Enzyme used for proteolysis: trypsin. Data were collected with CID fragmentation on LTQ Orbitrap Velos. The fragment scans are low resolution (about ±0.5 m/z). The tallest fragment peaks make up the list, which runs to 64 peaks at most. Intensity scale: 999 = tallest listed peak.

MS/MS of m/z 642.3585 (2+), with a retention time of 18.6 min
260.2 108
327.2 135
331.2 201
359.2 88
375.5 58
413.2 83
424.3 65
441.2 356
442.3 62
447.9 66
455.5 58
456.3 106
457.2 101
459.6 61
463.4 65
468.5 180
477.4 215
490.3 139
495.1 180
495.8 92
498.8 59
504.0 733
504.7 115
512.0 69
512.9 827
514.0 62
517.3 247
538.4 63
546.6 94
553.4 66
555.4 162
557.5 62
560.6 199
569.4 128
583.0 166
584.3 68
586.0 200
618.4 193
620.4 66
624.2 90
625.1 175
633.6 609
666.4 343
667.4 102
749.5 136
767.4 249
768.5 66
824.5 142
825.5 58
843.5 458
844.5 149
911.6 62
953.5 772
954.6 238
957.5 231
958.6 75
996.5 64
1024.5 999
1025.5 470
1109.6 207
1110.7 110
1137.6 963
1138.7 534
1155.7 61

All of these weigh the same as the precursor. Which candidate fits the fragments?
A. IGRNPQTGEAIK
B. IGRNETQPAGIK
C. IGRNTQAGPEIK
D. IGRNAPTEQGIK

A, which is IGRNPQTGEAIK.

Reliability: almost certain, 99%
Peak identities:
1024.5 b10
1137.6 b11
512.9 b10^2+
953.5 b9
633.6 precursor-H2O^2+
1138.7 b11 13C
1025.5 b10 13C
843.5 y8
441.2 b4
666.4 b6
767.4 b7
517.3 y5
954.6 b9 13C
957.5 y9
477.4 b9^2+
1109.6 a11
331.2 y3
586.0 y11^2+
618.4 y6
844.5 y8 13C
824.5 b8
749.5 b7-H2O
327.2 b3
569.4 b11^2+
260.2 y2
667.4 b6 13C
413.2 a4
958.6 y9 13C
768.5 b7 13C
424.3 b4-NH3
996.5 a10
538.4 b5
557.5 y10^2+